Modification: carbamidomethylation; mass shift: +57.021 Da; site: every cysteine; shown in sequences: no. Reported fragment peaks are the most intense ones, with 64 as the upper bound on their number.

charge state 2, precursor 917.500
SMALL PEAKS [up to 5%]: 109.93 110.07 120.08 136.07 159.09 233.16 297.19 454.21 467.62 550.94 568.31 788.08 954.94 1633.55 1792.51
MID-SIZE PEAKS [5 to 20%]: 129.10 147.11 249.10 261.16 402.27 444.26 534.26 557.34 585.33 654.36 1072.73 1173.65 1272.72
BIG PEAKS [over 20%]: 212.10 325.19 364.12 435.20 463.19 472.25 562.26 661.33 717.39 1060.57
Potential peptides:
1. [Gln->pyro-Glu]-QHDVVVIGGGPGGYIAAIK, probability 90%
Explained intensity: 69%; Bond coverage: 8 of 18; Protein match: Dihydrolipoyl dehydrogenase (DASC09_015950, A0AAV5QH61); Precursor neutral mass: 1832.985 Da; Order not fixed by the main ion series: Q1-H2, G8-I15, A16-I18
Marked peaks:
y(1)	147.11
y(4)	402.27
y(12)	1060.57
y(13)	1173.65
y(14)	1272.72
b(2)	249.10
b(3)	364.12
b(4)	463.19
b(5)	562.26
b(6)	661.33
y(1)-H2O	129.10
a(4)	435.20
a(5)	534.26
int(GGP)	212.10
imm(H)	110.07
imm(Y)	136.07

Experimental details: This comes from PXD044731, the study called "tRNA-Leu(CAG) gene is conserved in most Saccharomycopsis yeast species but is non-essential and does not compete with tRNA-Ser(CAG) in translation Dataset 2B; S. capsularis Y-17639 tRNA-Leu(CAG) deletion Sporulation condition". Species sampled: Saccharomycopsis capsularis. Experimental condition: strain: NRRL Y-17639; genotype: tRNA-Leu(CAG) deletion; material: cells; treatment: sporulation condition; medium: YM agar; time: 24 days at 25 °C. The proteins underwent trypsin digestion. Mass spectrometer: Q Exactive. The software merged each recognised isotope cluster into one peak at charge 1.